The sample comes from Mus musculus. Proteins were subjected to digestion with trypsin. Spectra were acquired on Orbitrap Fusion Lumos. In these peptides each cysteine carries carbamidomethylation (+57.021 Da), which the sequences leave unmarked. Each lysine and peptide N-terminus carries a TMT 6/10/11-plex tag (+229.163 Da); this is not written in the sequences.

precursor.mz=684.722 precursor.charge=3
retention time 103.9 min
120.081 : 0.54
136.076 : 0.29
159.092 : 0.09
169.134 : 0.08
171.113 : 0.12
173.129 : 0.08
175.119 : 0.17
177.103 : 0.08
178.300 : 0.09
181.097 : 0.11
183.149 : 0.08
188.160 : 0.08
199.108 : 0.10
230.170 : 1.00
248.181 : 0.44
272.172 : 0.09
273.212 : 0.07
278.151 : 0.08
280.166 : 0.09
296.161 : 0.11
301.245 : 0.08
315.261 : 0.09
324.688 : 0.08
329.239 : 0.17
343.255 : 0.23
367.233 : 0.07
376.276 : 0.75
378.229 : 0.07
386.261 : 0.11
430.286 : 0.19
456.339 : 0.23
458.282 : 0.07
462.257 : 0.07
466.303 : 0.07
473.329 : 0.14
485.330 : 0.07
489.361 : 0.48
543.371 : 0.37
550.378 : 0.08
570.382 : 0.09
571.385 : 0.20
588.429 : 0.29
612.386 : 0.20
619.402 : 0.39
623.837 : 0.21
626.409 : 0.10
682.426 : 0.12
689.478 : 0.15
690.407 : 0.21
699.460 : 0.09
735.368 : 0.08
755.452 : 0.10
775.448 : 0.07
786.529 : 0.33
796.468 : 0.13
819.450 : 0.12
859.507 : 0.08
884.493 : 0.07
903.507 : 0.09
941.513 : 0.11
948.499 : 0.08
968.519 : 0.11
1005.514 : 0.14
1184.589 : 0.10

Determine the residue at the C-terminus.
The residue is lysine (K).

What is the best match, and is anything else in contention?
VTLM(ox)EEGFNPTVIK
Certainty: 0.99

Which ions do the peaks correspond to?
120.081	Imm-F
230.170	tag ion
301.245	a1
329.239	b1
376.276	y1
430.286	b2
489.361	y2
543.371	b3
588.429	y3
626.409	b4-CH4SO
689.478	y4
690.407	b4
755.452	b5-CH4SO
786.529	y5
819.450	b5
884.493	b6-CH4SO
941.513	b7-CH4SO
948.499	b6
1005.514	b7

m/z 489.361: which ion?
The ion observed at m/z 489.361 is y2. It represents the last 2 residues (IK), charge 1+.